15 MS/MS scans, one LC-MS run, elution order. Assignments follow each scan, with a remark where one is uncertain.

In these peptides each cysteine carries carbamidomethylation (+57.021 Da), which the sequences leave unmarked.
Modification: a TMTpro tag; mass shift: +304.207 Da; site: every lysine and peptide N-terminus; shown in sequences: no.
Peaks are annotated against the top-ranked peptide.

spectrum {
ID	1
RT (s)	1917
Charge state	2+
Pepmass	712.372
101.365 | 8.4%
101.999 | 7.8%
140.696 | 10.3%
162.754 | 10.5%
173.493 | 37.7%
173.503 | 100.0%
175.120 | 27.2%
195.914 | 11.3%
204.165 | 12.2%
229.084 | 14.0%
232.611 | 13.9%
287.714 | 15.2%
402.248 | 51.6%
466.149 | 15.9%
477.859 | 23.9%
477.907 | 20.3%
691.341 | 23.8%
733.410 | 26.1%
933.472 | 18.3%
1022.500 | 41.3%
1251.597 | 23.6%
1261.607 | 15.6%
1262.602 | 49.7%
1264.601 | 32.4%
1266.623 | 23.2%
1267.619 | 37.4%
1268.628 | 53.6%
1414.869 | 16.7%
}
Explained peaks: 175.120 = y1; 402.248 = y3; 691.341 = y6; 933.472 = y8; 733.410 = b4; 1022.500 = b7
Peptide: GELESSDQVR (70%)

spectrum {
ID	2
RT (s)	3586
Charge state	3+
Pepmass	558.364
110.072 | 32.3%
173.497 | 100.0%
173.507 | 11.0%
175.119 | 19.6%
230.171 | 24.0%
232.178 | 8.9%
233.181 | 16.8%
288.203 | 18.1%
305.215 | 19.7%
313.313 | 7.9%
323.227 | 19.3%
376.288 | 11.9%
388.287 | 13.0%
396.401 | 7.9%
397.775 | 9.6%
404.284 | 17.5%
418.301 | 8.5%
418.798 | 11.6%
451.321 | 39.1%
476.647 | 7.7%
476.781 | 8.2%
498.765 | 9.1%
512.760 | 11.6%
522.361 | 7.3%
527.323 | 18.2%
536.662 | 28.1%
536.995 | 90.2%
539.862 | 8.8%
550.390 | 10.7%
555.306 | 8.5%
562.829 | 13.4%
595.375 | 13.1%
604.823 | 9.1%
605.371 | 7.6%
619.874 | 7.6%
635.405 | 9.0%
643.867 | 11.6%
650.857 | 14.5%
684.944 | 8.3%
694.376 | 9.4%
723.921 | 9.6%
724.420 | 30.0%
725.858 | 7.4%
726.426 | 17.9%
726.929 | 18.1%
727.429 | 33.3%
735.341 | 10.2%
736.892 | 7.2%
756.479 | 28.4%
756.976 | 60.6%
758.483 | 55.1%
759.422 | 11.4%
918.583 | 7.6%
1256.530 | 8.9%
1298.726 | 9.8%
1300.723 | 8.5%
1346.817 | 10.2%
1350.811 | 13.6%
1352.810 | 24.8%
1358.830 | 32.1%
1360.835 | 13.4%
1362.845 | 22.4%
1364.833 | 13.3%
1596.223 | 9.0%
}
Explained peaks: 451.321 = y1; 595.375 = y3; 724.420 = y4; 635.405 = y6++; 404.284 = b1; 418.798 = b2++; 539.862 = b4++; 376.288 = a1; 305.215 = intact tag
Peptide: VKLEGSK (75%)

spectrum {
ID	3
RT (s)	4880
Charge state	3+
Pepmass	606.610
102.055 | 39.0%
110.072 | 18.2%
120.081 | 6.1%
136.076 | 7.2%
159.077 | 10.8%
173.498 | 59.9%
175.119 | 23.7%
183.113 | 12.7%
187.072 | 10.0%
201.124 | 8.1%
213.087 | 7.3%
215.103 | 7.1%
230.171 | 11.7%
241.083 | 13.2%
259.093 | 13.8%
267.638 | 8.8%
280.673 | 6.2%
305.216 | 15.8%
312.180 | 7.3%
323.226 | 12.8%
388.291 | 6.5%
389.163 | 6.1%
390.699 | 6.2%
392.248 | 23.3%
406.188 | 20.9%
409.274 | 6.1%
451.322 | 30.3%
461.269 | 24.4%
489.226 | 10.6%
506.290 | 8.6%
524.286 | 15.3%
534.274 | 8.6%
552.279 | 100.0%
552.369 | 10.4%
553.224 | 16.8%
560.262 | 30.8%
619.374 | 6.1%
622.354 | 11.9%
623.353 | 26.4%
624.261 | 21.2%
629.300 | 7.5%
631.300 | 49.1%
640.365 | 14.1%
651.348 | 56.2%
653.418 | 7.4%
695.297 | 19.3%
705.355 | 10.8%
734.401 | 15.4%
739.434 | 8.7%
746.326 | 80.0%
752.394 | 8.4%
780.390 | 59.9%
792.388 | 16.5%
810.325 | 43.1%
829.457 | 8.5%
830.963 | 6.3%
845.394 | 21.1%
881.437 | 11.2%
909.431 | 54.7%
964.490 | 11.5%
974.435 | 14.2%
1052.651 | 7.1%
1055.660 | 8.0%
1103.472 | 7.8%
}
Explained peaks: none made
Peptide: unassigned

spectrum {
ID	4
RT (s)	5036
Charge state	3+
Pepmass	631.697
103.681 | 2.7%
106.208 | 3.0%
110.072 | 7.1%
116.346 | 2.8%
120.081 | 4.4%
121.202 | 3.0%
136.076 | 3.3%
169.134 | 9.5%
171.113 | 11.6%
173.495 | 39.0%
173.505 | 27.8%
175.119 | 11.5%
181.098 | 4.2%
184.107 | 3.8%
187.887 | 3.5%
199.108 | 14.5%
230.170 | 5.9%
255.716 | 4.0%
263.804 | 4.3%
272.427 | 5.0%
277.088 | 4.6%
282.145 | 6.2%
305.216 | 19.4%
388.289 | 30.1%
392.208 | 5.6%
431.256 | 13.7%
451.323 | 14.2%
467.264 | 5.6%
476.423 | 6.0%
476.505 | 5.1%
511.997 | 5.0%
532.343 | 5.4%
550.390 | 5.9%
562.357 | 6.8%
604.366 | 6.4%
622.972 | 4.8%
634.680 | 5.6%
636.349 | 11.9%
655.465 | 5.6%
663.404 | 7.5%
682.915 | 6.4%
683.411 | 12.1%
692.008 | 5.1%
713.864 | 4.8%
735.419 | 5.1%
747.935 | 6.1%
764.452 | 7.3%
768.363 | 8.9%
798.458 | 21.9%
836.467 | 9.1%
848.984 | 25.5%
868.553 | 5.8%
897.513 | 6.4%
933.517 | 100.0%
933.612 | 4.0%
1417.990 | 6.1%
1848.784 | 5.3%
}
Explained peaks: none made
Peptide: not identified

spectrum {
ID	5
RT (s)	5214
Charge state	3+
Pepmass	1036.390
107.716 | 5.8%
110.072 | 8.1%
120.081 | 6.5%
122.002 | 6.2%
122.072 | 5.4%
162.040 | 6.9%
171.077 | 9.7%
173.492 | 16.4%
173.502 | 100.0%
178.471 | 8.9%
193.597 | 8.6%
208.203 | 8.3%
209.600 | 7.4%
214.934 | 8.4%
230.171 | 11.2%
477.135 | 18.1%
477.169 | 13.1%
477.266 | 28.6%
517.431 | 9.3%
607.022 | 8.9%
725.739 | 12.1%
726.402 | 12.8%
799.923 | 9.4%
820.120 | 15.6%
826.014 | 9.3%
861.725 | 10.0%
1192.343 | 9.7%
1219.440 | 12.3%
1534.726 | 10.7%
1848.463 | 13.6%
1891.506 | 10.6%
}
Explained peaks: none made
Peptide: no reliable match

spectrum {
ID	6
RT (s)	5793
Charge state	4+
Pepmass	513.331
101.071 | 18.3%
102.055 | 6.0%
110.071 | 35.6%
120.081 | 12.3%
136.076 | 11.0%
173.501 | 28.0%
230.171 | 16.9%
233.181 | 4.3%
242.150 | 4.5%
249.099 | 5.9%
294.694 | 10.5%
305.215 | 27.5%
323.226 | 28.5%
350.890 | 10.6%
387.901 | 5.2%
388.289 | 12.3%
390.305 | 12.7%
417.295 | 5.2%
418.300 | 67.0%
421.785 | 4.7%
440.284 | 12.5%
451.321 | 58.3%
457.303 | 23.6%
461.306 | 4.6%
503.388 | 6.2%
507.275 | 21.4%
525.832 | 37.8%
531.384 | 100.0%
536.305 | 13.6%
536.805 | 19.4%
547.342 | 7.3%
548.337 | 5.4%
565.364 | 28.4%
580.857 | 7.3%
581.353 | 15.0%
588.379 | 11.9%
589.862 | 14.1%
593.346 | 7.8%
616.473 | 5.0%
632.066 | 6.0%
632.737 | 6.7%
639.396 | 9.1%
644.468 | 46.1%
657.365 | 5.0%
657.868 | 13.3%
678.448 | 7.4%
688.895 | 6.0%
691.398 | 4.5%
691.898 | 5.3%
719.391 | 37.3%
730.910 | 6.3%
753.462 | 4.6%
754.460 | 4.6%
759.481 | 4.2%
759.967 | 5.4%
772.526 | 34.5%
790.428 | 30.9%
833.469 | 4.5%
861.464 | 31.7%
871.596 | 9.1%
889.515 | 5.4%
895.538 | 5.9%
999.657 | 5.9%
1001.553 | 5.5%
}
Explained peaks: none made
Peptide: none found

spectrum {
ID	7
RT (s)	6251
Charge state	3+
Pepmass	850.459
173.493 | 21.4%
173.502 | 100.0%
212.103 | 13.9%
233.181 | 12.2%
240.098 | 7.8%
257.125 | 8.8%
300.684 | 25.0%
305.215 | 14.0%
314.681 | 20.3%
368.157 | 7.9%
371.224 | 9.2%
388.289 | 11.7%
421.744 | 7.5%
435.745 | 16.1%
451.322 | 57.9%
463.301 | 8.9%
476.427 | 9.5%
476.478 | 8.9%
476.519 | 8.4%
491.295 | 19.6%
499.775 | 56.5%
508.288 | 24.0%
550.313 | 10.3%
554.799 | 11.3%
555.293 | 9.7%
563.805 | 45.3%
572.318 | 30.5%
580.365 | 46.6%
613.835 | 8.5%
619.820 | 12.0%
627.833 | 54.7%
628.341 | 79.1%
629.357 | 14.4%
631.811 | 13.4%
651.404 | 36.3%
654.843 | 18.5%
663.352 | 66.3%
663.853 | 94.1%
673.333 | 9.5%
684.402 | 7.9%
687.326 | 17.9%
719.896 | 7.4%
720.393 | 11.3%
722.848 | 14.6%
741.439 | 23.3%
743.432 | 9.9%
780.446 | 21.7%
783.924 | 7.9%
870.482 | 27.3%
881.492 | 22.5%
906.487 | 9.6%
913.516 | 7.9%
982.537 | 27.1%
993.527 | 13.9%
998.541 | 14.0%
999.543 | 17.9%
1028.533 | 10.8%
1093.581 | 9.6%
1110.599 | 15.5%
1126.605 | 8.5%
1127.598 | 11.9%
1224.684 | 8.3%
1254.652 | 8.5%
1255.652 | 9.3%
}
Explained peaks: none made
Peptide: no peptide assigned

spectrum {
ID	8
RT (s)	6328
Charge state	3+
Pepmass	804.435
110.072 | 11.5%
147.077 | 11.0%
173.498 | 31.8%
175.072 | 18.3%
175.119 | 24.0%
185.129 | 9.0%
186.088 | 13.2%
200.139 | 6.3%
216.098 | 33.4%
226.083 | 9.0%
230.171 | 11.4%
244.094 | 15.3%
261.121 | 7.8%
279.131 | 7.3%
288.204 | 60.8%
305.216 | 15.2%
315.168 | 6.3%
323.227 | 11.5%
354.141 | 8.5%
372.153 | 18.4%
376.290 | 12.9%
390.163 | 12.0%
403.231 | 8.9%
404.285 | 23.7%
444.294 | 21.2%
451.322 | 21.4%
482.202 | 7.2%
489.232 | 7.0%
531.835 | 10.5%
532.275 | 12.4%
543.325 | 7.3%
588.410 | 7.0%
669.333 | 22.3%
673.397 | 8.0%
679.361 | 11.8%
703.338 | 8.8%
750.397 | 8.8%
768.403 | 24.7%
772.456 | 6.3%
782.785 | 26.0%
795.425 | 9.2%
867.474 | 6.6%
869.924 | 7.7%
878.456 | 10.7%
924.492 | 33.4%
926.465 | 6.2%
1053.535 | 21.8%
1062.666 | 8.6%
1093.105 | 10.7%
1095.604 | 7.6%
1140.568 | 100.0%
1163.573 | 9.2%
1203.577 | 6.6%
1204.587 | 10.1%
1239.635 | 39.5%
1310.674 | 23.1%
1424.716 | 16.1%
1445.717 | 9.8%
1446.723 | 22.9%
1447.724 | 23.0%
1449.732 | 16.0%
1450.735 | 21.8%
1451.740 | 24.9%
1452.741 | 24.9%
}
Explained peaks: none made
Peptide: none found

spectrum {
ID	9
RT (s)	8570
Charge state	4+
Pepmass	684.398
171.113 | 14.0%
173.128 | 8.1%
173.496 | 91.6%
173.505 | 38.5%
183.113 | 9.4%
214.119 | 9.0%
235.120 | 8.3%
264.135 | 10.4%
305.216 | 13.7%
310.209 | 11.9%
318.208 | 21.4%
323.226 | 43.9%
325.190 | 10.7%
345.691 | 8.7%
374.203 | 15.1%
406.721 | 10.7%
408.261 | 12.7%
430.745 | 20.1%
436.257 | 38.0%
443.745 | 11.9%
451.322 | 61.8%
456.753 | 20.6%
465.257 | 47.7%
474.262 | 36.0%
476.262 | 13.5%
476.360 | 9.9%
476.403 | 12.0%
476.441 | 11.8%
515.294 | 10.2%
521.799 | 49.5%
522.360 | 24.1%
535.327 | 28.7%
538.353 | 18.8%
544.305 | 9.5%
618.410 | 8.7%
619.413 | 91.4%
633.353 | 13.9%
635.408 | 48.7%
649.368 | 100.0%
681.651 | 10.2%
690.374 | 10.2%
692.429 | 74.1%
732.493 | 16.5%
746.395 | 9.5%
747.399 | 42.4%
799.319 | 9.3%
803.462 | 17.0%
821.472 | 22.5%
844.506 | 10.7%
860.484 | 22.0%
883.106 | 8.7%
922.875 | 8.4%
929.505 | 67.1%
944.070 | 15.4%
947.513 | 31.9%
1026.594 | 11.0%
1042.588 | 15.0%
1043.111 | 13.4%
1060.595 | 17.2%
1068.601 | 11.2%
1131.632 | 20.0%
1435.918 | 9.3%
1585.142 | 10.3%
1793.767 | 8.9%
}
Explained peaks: 451.322 = y1; 690.374 = b4; 747.399 = b5; 860.484 = b6; 947.513 = b7; 929.505 = b7-H2O; 305.216 = intact tag
Peptide: AENAGLSSAAGLLREQVAQLK (90%)
Share of listed intensity explained: 16%
Source protein: Transcription factor JunB (Junb, P09450)
Protein's organism: Mus musculus
Stretches of unproven order: A1-A4, S8-L20
Likely also present: EAGAGGLSIAVEGPSK [z=3] - 538.353 = y2; 633.353 = b4; 635.408 = y3; 692.429 = y4; 821.472 = y5; 1060.595 = b9; 1131.632 = b10

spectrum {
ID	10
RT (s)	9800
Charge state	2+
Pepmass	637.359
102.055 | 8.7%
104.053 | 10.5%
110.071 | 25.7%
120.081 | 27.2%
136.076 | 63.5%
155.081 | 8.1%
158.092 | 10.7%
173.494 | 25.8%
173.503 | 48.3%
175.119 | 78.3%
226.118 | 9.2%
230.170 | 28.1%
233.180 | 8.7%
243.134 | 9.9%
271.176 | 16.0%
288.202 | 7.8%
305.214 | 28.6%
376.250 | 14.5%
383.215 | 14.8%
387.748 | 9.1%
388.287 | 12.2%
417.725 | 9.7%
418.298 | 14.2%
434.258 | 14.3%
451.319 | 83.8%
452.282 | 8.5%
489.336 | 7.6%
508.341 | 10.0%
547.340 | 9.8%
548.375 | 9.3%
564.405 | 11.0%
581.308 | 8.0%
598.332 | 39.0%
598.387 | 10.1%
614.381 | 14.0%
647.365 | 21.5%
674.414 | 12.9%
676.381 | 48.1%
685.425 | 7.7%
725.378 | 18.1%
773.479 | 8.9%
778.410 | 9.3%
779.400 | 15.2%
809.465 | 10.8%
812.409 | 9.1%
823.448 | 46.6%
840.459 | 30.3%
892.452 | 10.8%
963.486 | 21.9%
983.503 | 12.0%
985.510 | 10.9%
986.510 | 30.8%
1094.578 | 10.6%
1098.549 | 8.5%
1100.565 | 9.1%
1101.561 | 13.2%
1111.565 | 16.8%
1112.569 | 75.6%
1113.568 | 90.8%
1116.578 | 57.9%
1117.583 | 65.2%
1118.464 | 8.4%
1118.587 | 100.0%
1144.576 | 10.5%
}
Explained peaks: 175.119 = y1; 288.202 = y2; 598.332 = y4; 840.459 = y6; 434.258 = b1; 547.340 = b2; 676.381 = b3; 823.448 = b4; 986.510 = b5; 158.092 = y1-NH3; 271.176 = y2-NH3; 581.308 = y4-NH3; 102.055 = imm E; 120.081 = imm F; 136.076 = imm Y; 305.214 = intact tag
Peptide: ELEFYLR (80%)

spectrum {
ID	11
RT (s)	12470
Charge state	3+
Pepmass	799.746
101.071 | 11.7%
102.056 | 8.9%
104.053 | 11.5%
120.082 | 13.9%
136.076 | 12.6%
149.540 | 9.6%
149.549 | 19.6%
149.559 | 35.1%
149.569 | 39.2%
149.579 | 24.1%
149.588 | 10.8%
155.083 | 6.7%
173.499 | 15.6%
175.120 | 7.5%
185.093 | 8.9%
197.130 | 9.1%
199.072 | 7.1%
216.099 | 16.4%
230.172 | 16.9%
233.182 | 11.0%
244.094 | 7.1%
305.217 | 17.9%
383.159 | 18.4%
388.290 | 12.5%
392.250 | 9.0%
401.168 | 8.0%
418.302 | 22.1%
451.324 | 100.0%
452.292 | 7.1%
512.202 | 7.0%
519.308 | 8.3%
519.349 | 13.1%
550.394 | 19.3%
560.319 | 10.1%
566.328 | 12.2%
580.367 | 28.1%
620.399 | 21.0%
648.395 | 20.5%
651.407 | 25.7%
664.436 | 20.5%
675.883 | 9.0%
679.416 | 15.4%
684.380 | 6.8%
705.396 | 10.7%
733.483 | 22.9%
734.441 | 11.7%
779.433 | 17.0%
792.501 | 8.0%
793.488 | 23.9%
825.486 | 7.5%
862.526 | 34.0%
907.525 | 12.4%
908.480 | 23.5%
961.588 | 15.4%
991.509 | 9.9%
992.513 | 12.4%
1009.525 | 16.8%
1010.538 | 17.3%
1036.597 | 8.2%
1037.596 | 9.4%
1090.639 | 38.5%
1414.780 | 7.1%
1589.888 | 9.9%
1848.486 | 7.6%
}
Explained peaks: none made
Peptide: unassigned

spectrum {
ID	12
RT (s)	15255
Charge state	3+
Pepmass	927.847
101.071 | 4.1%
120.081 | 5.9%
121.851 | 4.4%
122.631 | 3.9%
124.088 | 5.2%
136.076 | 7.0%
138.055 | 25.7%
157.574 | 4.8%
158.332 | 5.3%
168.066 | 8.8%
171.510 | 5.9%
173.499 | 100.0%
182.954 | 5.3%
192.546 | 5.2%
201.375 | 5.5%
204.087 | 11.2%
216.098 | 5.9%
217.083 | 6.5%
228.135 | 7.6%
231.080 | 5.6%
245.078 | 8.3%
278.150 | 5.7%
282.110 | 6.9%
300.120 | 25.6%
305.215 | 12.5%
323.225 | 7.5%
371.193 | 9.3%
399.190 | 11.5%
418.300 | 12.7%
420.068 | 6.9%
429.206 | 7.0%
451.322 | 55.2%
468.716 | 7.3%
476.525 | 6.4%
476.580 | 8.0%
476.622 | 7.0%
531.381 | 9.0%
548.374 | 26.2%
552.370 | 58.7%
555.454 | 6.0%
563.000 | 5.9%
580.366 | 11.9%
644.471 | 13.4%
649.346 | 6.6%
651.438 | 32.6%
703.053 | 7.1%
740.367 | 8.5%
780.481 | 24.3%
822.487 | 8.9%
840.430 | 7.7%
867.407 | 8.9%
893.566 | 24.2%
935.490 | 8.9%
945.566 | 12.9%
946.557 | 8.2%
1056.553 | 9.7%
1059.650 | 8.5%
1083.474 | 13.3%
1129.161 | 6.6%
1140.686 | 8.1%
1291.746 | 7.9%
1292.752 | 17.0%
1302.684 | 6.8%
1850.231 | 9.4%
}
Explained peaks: none made
Peptide: unknown

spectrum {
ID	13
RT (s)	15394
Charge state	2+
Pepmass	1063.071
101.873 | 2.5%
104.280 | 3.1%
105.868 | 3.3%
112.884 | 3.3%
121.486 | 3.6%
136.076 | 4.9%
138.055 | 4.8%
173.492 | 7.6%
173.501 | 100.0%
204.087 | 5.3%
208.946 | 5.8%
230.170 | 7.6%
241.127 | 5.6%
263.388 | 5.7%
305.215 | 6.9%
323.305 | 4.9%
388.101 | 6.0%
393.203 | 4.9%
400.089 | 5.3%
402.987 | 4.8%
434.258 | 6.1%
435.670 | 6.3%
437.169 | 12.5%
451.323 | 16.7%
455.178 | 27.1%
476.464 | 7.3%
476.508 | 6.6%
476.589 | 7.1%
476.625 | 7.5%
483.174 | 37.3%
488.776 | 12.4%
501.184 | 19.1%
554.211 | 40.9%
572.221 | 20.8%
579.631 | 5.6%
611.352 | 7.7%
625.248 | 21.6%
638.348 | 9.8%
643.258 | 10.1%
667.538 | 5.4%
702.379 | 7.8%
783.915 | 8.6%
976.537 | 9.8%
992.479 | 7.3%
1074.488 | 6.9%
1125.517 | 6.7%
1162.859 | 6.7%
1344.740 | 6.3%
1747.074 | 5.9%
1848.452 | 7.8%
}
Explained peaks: none made
Peptide: none found

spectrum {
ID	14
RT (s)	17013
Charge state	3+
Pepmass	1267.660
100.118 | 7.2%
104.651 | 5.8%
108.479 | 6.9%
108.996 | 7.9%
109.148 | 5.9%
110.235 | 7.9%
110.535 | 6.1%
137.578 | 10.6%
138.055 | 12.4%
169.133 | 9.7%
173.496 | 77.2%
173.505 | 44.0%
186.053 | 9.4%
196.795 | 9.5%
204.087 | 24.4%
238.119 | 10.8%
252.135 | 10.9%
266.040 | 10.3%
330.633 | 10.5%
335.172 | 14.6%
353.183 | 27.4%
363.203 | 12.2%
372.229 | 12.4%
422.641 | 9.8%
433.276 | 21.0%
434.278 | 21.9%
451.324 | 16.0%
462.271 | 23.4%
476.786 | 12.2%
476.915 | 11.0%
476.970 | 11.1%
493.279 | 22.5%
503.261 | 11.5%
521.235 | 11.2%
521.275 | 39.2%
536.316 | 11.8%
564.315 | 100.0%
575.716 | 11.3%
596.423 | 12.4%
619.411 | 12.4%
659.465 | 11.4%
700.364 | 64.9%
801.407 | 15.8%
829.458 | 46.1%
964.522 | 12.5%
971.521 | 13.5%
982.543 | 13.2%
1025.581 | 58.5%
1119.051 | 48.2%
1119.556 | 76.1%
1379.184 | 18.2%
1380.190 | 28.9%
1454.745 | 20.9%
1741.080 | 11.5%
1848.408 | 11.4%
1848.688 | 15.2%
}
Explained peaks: none made
Peptide: none found

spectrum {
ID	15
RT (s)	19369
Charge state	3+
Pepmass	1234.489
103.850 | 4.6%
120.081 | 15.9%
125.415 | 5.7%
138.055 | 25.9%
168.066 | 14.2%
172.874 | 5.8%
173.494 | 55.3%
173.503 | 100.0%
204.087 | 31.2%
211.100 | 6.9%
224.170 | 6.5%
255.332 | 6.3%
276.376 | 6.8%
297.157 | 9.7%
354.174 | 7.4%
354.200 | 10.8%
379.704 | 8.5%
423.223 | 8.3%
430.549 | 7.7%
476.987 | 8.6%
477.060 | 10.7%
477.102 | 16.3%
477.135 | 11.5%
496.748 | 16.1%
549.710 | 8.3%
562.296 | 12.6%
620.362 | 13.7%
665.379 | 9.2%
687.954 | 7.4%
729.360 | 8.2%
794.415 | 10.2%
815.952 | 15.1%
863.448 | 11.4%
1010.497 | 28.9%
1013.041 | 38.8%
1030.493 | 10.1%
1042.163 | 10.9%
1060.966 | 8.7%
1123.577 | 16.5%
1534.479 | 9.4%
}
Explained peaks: none made
Peptide: unassigned

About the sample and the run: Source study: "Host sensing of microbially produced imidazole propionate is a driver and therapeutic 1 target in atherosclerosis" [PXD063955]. Sample: Mus musculus. Enzymatic digestion was performed using trypsin. Instrument = Orbitrap Fusion; fragmentation = HCD.